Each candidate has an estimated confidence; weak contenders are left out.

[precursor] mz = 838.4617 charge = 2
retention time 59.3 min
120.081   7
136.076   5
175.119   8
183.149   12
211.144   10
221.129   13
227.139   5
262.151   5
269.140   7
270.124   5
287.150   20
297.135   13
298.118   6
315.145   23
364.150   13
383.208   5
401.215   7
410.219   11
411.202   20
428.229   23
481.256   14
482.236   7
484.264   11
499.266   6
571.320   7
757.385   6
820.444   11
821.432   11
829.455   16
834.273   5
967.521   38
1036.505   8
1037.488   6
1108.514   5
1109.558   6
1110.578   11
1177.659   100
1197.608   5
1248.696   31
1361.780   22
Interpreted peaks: 1177.659 (y11), 967.521 (y9), 1248.696 (y12), 315.145 (b2), 428.229 (b3), 1361.780 (y13), 411.202 (b3-NH3), 287.150 (a2), 829.455 (prec-H2O^2+), 481.256 (b4-H2O), 297.135 (b2-H2O), 183.149 (int PL-CO), 484.264 (y9^2+), 410.219 (b3-H2O), 211.144 (int PL), 175.119 (y1), 401.215 (y3), 482.236 (b4-NH3), 571.320 (y5), 499.266 (b4), 298.118 (b2-NH3), 757.385 (y7), 383.208 (y3-H2O)
Candidate peptides:
1) QWLAPLPLGEGLPER - 0.99
Modifications: none; Elemental formula: C78H122N20O21; Calculated monoisotopic mass: 1674.9093 Da; Error: -0.3 ppm; Explained intensity: 77%; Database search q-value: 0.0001; Protein: Slr0740 protein (slr0740, P72684); Residues: 33-47

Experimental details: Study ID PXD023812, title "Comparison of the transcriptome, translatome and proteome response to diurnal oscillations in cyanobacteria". The specimen is from Synechocystis sp. PCC 6803 substr. GT-I. Experimental condition: strain: PCC 6803 substrain GT-I; material: cells; medium: BG-11; setting: turbidostat photobioreactor, artificial day-night light regime, 7% CO2. The protease here was trypsin. MS instrument: Q Exactive HF | fragmentation: HCD.